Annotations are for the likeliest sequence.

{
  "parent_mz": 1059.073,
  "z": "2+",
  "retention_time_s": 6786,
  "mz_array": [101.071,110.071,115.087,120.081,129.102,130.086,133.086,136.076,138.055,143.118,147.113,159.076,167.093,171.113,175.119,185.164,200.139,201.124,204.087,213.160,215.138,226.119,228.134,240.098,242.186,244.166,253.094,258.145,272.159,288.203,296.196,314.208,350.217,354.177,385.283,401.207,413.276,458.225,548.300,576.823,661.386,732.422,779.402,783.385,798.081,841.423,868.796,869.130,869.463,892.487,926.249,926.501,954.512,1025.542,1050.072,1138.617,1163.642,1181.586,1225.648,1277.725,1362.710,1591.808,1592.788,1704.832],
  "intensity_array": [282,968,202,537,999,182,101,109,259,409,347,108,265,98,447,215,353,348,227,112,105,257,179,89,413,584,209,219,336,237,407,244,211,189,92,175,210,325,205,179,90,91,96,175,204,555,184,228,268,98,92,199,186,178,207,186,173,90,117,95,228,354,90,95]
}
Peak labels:
110.071 H immonium
175.119 y1
201.124 b2
228.134 internal LGG
258.145 internal IGS
272.159 internal SLA
296.196 b3-H2O
314.208 b3
385.283 a4
413.276 b4
841.423 y8
892.487 b9
954.512 y9
1025.542 y10
1050.072 p-H2O(2+)
1138.617 y11
1163.642 b12
1225.648 y12
1362.710 y13
1591.808 y16
Peptide: ISLVLGGDHSLAIGSISGH[+57.0215]AR
Confidence: 65%
Precursor neutral mass: 2116.131 Da

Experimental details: Species: Homo sapiens. The proteins were cleaved with trypsin. MS instrument: Q Exactive | fragmentation: HCD.